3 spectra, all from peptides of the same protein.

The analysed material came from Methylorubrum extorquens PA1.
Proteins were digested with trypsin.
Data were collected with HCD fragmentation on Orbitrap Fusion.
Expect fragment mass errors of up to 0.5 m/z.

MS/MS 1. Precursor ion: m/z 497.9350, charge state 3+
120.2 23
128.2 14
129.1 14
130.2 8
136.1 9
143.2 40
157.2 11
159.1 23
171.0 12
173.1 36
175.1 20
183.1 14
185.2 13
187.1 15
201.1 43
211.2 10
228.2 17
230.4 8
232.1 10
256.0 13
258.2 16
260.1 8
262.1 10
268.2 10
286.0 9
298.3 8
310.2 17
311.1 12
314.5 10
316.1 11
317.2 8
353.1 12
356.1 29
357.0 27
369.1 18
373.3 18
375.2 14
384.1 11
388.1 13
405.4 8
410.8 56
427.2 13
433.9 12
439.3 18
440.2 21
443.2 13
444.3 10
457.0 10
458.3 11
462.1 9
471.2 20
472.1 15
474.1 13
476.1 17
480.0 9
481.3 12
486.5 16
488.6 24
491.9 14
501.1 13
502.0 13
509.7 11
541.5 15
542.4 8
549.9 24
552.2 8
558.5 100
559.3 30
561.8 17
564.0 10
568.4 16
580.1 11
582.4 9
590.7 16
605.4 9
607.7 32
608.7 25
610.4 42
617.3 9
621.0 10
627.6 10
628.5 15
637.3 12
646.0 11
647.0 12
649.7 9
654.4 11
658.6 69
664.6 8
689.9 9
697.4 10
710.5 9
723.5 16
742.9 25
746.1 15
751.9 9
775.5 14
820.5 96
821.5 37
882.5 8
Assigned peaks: {"y1": 175.1, "y4": 440.2, "y6": 610.4, "y8": 820.5, "y8++": 410.8, "b2": 201.1, "b3": 316.1, "b9": 882.5, "b2-H2O": 183.1, "a2": 173.1, "y3 or b4-H2O": 369.1, "y8 13C": 821.5}
Best match: VTDAEGVPLGLAGHR 0.99

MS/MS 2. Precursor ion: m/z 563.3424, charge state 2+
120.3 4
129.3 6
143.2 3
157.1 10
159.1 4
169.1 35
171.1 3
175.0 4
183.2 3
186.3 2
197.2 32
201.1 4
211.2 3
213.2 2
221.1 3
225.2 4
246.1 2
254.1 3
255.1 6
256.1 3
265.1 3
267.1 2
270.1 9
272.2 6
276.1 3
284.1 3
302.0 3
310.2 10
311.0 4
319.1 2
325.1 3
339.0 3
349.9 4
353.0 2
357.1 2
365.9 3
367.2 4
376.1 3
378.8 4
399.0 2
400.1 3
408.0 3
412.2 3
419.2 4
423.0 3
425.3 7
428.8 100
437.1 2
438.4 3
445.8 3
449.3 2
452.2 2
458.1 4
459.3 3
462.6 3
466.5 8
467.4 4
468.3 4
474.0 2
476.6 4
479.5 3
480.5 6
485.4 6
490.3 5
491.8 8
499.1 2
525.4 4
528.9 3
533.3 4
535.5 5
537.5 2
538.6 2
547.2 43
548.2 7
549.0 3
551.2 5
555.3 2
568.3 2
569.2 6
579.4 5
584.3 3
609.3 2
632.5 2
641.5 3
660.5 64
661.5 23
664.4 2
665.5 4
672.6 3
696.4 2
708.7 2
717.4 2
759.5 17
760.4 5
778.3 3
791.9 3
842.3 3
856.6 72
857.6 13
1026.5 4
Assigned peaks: {"y2": 272.2, "y3": 419.2, "y4": 490.3, "y5": 547.2, "y6": 660.5, "y7": 759.5, "y8": 856.6, "y8++": 428.8, "b2": 157.1, "b3": 270.1, "b5": 466.5, "b6": 579.4, "y5 13C": 548.2, "y6 13C": 661.5, "y7 13C": 760.4, "y8 13C": 857.6}
Best match: VGLPVLGAFPR 0.99

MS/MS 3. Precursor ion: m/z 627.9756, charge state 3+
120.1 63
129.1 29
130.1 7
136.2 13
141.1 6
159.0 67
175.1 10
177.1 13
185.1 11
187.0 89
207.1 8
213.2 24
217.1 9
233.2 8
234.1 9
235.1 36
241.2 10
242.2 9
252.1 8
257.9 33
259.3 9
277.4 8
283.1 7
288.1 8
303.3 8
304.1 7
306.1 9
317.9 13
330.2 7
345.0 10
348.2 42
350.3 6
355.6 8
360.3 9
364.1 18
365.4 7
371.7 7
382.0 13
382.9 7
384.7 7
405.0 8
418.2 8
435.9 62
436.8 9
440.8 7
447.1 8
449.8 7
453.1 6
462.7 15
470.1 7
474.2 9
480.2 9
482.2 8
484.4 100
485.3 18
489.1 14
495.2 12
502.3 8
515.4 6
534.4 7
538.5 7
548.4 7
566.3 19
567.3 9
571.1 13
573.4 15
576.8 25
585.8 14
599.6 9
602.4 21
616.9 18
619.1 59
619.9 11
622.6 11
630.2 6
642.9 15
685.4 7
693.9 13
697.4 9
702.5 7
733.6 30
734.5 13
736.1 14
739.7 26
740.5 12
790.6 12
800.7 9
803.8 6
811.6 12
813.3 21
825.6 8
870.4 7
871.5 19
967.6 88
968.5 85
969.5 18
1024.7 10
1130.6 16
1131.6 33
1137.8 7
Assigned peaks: {"y1": 175.1, "y3": 418.2, "y5": 602.4, "y6": 733.6, "y7": 870.4, "y7++": 435.9, "y8": 967.6, "y8++": 484.4, "y9": 1130.6, "y10++": 622.6, "y12++": 739.7, "y13++": 813.3, "b2": 187.0, "b3": 257.9, "b12++": 697.4, "b5-H2O": 474.2, "b10-H2O": 1131.6, "Imm-F": 120.1, "Imm-Y": 136.2, "Imm-W": 159.0, "y6 13C": 734.5}
Best match: DAAFSFLYPHMLAGWR 0.99

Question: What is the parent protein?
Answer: Hydrogenobyrinate a,c-diamide synthase (cobB, A0AAX3WK85).

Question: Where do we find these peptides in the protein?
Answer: VGLPVLGAFPR (172-182), DAAFSFLYPHMLAGWR (252-267), VTDAEGVPLGLAGHR (409-423).

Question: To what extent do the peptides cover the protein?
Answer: Covered residues: 42/441 (10%).